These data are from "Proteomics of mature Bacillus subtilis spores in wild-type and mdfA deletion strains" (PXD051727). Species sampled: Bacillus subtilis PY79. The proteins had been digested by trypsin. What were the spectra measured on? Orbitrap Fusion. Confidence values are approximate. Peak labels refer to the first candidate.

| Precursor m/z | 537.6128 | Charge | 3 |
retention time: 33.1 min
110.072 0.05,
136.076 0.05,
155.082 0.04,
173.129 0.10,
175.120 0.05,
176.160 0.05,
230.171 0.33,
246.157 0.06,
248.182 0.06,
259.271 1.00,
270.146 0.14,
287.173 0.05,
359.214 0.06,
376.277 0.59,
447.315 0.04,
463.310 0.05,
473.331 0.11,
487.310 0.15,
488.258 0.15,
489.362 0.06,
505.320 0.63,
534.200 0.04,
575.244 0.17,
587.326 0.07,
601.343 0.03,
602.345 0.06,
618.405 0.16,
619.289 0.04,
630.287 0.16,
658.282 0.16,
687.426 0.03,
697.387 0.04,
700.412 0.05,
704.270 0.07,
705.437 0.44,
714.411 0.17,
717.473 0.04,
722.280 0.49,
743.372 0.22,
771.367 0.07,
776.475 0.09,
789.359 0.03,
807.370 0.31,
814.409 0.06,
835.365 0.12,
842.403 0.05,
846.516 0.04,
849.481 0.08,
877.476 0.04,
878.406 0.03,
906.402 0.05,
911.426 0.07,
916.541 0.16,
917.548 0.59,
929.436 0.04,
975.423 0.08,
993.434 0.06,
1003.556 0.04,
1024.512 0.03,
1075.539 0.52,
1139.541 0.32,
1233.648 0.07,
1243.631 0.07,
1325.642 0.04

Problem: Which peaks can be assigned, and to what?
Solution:
  376.277 y1 +K[+229.1629]
  505.320 y2 +E
  618.405 y3 +L
  705.437 y4 +S
  776.475 y5 +A
  575.244 b5
  722.280 b6 +M[+15.9949]
  835.365 b7 +I
  906.402 b8 +A
  993.434 b9 +S
  487.310 y2-H2O
  687.426 y4-H2O
  658.282 b6-CH4SO
  704.270 b6-H2O
  771.367 b7-CH4SO
  842.403 b8-CH4SO
  929.436 b9-CH4SO
  975.423 b9-H2O
  807.370 a7
  878.406 a8
  534.200 internal DRDM[+15.9949]
  230.171 tag ion

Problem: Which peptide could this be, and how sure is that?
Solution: STDRDM[+15.9949]IASLEK[+229.1629]
Posterior probability: 0.99

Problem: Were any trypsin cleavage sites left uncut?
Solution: Uncut after R4; total 1.

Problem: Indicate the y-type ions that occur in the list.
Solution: y1, y2, y3, y4 and y5.

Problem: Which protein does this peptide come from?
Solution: Pyruvate kinase (pyk, P80885), residues 514 to 525.

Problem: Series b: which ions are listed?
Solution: b5, b6, b7, b8 and b9.